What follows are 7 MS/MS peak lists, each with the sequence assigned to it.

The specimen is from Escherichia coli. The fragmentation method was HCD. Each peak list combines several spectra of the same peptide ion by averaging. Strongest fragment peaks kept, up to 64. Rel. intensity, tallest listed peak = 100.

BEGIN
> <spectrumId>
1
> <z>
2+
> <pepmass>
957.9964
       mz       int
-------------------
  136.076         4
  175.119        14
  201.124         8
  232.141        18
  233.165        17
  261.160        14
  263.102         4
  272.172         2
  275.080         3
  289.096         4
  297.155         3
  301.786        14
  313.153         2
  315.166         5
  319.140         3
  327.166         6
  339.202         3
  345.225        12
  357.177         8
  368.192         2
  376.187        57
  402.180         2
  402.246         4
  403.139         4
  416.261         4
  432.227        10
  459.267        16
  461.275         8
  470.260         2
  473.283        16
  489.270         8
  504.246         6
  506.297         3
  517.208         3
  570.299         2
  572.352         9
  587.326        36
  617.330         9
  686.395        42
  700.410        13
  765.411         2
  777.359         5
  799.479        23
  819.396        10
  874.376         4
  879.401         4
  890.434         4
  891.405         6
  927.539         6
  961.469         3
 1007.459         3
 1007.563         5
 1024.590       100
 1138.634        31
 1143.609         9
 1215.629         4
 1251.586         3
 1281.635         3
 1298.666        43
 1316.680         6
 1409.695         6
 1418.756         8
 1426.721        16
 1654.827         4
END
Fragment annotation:
y1 +R: 175.12
y2 +G: 232.14
y3 +L: 345.23
y4 +A: 416.26
y5 +G: 473.28
y6 +N: 587.33
y7 +V: 686.40
y8 +I: 799.48
y9 +Q: 927.54
y10 +P: 1024.59
y11 +N: 1138.63
y12 +C(cam): 1298.67
y13 +Q: 1426.72
y15 +DL: 1654.83
b2 +LF: 261.16
b3 +D: 376.19
b4 +L: 489.27
b5 +Q: 617.33
b6 +C(cam): 777.36
b7 +N: 891.41
y6-NH3: 570.30
y10-NH3: 1007.56
y12-NH3: 1281.64
y13-NH3: 1409.70
b7-NH3: 874.38
a2: 233.17
a4: 461.28
int. FD: 263.10
int. C(cam)N: 275.08
int. QC(cam): 289.10
int. PQI: 339.20
int. DLQ: 357.18
int. LQC(cam): 402.18
int. QC(cam)N: 403.14
int. FDLQ: 504.25
int. DLQC(cam): 517.21
Suggested sequence: LFDLQC(cam)NPQIVNGALGR
Confidence: high, 99%

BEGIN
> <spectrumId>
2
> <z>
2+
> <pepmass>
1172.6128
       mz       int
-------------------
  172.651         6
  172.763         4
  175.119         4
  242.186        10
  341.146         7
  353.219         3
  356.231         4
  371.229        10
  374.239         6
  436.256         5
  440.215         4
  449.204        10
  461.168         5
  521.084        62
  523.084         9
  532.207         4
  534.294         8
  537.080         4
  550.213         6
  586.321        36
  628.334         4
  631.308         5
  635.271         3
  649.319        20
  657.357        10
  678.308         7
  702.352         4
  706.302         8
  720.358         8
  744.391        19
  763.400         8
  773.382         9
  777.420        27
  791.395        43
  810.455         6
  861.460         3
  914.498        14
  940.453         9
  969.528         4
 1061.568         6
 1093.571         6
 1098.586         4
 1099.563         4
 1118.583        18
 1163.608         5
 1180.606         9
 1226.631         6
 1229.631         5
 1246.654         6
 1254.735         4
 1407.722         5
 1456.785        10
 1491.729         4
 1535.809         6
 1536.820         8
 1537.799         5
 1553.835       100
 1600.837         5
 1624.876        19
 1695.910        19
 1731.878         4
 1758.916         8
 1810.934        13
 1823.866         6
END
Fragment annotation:
y3 +QVK: 374.24
y5 +PD: 586.32
y6 +A: 657.36
y7 +S: 744.39
y9 +GI: 914.50
y10 +F: 1061.57
y11 +G: 1118.58
y12 +Q: 1246.65
y14 +PL: 1456.79
y15 +P: 1553.84
y15 2+: 777.42
y16 +A: 1624.88
y17 +A: 1695.91
y18 +N(deam): 1810.93
b2 +LK: 242.19
b3 +E: 371.23
b4 +Y: 534.29
b5 +N(deam): 649.32
b6 +A: 720.36
b7 +A: 791.40
b10 +PPL: 1098.59
b15: 1600.84
b17 +SA: 1758.92
b21 2+: 1099.56
y3-H2O: 356.23
y12-NH3: 1229.63
y15-NH3: 1536.82
b3-H2O: 353.22
b5-H2O: 631.31
b6-H2O: 702.35
b7-H2O: 773.38
a7: 763.40
precursor-H2O 2+: 1163.61
int. PDQ: 341.15
int. PPLQ: 436.26
int. PDQV: 440.22
y15-NH3 M+1: 1537.80
Suggested sequence: LKEYN(deam)AAPPLQGFGISAPDQVK
Confidence: high, 99%

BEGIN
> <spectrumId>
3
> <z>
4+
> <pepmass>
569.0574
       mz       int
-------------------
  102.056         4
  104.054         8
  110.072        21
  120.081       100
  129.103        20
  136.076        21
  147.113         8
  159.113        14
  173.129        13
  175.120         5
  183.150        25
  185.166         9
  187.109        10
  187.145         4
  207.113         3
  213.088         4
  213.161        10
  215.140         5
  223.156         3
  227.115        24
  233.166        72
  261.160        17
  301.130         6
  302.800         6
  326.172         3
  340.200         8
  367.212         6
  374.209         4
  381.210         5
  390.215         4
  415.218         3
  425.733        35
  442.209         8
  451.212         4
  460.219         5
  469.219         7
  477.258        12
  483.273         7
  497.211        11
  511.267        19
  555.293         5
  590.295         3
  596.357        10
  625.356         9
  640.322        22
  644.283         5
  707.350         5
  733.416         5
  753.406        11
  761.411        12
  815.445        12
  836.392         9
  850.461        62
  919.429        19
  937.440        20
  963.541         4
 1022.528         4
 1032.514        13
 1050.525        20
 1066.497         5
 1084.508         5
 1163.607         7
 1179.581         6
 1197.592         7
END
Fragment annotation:
y2 +HA: 227.12
y3 +L: 340.20
y4 +H: 477.26
y5 +Y: 640.32
y6 +L: 753.41
y7 +P: 850.46
y7 2+: 425.73
y8 +L: 963.54
b2 +LF: 261.16
b11: 1197.59
b11-H2O: 1179.58
b11-H2O 2+: 590.30
a2: 233.17
int. TL-CO: 187.15
int. TL: 215.14
int. YH: 301.13
int. PLY: 374.21
int. PLYH: 511.27
int. PLYHLH: 761.41
Imm-E: 102.06
Imm-H: 110.07
Imm-F: 120.08
Imm-Y: 136.08
Suggested sequence: LFSTGNHPIETLLPLYHLHA
Confidence: fairly high, 90%

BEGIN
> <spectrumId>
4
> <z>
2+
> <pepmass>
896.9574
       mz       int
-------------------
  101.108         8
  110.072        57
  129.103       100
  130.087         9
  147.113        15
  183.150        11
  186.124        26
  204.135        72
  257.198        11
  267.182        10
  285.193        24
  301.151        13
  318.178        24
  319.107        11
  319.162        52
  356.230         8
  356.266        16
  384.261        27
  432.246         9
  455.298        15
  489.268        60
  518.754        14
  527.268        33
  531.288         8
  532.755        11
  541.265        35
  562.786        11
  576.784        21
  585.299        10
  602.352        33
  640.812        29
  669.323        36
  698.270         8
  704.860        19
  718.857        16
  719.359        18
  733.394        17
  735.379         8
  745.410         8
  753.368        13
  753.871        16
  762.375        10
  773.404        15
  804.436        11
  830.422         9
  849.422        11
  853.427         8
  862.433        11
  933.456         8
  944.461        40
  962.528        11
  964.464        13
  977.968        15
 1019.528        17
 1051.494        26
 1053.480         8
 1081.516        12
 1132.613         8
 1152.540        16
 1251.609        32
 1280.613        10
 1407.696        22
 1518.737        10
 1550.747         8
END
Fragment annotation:
y1 +K: 147.11
y2 +G: 204.14
y3 +N: 318.18
y5 +NV: 531.29
y7 +GF: 735.38
y14 2+: 718.86
b7: 773.40
b8 +G: 830.42
y1-H2O: 129.10
y1-NH3: 130.09
y2-H2O: 186.12
y3-NH3: 301.15
b5-H2O: 541.27
a1: 101.11
a7: 745.41
y14 2+ M+1: 719.36
Suggested sequence: KIDSDTLGLN(deam)GFNVNGK
Confidence: high, 98%

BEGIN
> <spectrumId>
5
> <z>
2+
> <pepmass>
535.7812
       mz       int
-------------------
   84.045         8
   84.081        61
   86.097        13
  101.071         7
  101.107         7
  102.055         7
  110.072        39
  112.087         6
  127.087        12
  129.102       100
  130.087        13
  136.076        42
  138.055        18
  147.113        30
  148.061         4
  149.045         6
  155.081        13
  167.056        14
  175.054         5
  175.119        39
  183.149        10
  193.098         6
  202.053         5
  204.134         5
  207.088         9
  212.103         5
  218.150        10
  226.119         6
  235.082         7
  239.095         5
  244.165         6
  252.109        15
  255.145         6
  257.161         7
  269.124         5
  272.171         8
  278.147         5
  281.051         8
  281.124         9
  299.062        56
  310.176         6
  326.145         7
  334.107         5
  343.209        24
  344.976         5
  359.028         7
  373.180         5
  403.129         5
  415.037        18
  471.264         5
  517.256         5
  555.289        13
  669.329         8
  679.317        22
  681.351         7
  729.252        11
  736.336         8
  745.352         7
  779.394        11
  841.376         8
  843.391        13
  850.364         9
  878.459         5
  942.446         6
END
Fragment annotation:
y1 +K: 147.11
y2 +A: 218.15
y7: 843.39
y8 +V: 942.45
y1-H2O: 129.10
y1-NH3: 130.09
y5-CH4SO: 517.26
y7-CH4SO: 779.39
y8-CH4SO: 878.46
b5-H2O 2+: 310.18
a1: 101.11
Imm-E-H2O: 84.05
Imm-K-NH3: 84.08
Imm-E: 102.06
Imm-Y: 136.08
Suggested sequence: KVYVM(ox)SEAK
Confidence: fairly high, 90%

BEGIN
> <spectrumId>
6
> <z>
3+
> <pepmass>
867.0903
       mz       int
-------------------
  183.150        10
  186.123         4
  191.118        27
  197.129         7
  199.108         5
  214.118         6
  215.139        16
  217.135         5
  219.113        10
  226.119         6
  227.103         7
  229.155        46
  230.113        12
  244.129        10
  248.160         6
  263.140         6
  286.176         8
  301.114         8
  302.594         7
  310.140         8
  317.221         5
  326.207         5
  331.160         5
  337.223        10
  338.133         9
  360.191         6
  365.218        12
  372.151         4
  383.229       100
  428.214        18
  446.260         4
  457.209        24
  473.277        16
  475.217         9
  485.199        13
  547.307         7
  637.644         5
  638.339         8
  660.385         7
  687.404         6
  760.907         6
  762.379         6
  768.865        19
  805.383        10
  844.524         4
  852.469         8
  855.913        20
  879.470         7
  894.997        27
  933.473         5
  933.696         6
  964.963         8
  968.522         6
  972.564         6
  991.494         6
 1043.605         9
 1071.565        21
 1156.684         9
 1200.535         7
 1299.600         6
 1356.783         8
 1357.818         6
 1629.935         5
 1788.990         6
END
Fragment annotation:
y2 +TK: 248.16
y7: 879.47
y13 2+: 805.38
y14 2+ +T: 855.91
y16 2+ +AF: 964.96
b5: 428.21
Suggested sequence: LAGEGN(deam)KAFTSEEFTHFLEELTK
Confidence: fairly high, 90%

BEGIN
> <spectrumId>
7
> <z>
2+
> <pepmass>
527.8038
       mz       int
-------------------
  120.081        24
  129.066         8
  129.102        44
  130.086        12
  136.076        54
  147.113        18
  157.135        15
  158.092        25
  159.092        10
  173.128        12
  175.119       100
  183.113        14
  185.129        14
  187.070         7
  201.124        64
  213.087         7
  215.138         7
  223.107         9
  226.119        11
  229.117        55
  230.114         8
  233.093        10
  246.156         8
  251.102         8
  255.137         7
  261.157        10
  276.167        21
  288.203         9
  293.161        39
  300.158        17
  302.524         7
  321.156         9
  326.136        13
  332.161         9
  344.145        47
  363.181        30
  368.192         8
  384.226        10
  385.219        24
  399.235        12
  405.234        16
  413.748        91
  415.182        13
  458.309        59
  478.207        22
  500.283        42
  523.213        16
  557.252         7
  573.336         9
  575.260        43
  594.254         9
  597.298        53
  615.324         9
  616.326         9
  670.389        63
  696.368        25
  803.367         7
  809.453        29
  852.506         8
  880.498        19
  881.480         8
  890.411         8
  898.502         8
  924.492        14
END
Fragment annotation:
y1 +R: 175.12
y2 +A: 246.16
y4 +VL: 458.31
y5 +D: 573.34
y6 +P: 670.39
y7 2+ +R: 413.75
b2 +LD: 229.12
b3 +R: 385.22
b5 +PD: 597.30
b6 +V: 696.37
b7 +L: 809.45
b7 2+: 405.23
y1-NH3: 158.09
y8-NH3: 924.49
b3-NH3: 368.19
a2: 201.12
int. LA-CO: 157.14
int. LA: 185.13
int. PD: 213.09
Suggested sequence: LDRPDVLAR
Confidence: high, 99%